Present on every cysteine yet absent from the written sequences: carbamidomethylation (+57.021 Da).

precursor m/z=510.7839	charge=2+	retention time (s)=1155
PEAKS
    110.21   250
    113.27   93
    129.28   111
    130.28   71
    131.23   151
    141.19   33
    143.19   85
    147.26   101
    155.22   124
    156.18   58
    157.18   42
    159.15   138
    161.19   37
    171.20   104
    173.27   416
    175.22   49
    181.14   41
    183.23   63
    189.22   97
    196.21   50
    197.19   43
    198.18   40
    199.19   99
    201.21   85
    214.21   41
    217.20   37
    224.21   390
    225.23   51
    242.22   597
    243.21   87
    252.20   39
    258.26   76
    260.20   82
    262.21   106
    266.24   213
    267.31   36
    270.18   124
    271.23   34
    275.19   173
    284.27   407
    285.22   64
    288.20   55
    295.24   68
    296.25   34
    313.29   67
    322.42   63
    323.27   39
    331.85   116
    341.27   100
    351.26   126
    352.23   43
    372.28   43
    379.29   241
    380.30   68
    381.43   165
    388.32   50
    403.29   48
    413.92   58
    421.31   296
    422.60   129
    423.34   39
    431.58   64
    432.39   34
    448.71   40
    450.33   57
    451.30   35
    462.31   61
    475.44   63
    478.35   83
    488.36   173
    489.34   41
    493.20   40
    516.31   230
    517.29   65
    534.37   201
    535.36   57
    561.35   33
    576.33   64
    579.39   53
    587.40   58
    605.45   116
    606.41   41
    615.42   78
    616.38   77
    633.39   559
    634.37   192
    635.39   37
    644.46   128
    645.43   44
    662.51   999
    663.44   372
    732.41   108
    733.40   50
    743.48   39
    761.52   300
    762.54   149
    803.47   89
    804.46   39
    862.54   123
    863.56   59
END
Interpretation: ASTVGALHHK
Est. probability: 0.99
Modified residues: none | Share of listed intensity explained: 46% | Backbone bonds with an ion: 8 of 9 | Residues whose order the peaks leave open: A1-S2
Fragment annotation:
| m/z | ion |
|---|---|
| 147.26 | y1 |
| 284.27 | y2 |
| 421.31 | y3 |
| 534.37 | y4 |
| 605.45 | y5 |
| 662.51 | y6 |
| 331.85 | y6++ |
| 761.52 | y7 |
| 381.43 | y7++ |
| 862.54 | y8 |
| 159.15 | b2 |
| 260.20 | b3 |
| 266.24 | y2-H2O |
| 403.29 | y3-H2O |
| 516.31 | y4-H2O |
| 141.19 | b2-H2O |
| 242.22 | b3-H2O |
| 341.27 | b4-H2O |
| 131.23 | a2 |
| 388.32 | a5 |
| 110.21 | imm H |
| 535.36 | y4 isotope |
| 606.41 | y5 isotope |
| 663.44 | y6 isotope |
| 762.54 | y7 isotope |
| 863.56 | y8 isotope |

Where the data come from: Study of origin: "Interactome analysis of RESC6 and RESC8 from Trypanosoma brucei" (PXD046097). The sample originates from Trypanosoma brucei. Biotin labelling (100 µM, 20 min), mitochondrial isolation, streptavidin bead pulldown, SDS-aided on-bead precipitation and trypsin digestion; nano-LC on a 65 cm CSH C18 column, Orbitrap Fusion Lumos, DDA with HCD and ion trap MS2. Proteins were proteolysed with trypsin. The peptide ions were fragmented by HCD; the mass spectrometer was Orbitrap Fusion Lumos. Fragment m/z values are accurate only to about 0.5.